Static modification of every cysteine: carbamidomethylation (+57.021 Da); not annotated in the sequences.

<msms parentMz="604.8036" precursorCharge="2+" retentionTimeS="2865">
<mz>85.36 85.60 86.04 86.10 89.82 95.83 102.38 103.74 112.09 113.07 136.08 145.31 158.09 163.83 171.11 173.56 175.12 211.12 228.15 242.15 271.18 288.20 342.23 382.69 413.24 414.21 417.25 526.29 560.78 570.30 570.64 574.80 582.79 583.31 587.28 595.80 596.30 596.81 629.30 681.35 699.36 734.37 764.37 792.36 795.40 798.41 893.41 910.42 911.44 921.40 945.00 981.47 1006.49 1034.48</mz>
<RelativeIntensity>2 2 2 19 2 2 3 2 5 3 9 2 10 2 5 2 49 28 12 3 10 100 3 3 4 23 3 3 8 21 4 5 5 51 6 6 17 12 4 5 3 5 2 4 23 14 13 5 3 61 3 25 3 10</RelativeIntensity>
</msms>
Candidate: ARADNTYELR
Probability: 99%
Other possibilities: nothing close
Modified residues: none; Elemental formula: C50H81N17O18; Theoretical neutral mass: 1207.5945 Da; Error: -1.6 ppm; Explained intensity: 70%; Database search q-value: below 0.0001; Order not shown by the fragments: A1-R2
Fragment ions:
* 175.12 = y1 +R
* 288.20 = y2 +L
* 417.25 = y3 +E
* 681.35 = y5 +TY
* 795.40 = y6 +N
* 910.42 = y7 +D
* 981.47 = y8 +A
* 228.15 = b2 +AR
* 414.21 = b4 +AD
* 629.30 = b6 +NT
* 792.36 = b7 +Y
* 921.40 = b8 +E
* 1034.48 = b9 +L
* 158.09 = y1-NH3
* 271.18 = y2-NH3
* 893.41 = y7-NH3
* 211.12 = b2-NH3
* 764.37 = a7
* 1006.49 = a9
* 595.80 = precursor-H2O²⁺
* 596.30 = precursor-NH3²⁺
* 86.10 = imm L/I
* 112.09 = imm R-NH3
* 136.08 = imm Y

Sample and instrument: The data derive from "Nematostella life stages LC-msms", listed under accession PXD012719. Species: Nematostella vectensis. Peptides were generated by digestion with trypsin. MS/MS on Q Exactive, fragmentation by HCD.